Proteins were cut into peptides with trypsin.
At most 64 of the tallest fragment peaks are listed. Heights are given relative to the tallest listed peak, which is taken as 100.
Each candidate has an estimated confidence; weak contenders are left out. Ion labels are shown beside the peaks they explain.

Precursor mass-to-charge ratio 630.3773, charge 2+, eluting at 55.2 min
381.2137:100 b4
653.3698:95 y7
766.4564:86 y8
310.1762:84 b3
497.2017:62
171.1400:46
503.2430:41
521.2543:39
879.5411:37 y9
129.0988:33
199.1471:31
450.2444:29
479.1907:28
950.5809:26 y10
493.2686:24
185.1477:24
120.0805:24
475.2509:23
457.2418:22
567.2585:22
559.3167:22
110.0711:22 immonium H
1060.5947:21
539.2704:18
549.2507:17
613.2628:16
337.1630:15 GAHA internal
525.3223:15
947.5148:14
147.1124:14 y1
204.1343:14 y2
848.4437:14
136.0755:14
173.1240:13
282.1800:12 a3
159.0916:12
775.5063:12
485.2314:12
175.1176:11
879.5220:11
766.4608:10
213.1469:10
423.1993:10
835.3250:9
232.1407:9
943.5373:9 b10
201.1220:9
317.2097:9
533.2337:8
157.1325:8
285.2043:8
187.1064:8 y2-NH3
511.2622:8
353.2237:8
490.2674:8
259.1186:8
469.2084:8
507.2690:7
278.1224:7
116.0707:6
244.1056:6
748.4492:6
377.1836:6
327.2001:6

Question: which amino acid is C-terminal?
Lysine (K).

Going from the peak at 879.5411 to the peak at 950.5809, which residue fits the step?
Gap 71.0398: alanine (A), residue mass 71.0371.

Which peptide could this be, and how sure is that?
[-17.0265]-QVVALLGAHALGK
Match confidence: confident
Other contenders: none

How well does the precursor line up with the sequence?
The m/z should be 630.3772 in theory, so the error is +0.2 ppm.

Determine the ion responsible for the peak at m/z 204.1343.
m/z 204.1343 corresponds to y2, i.e. the last 2 residues (GK), charge 1+.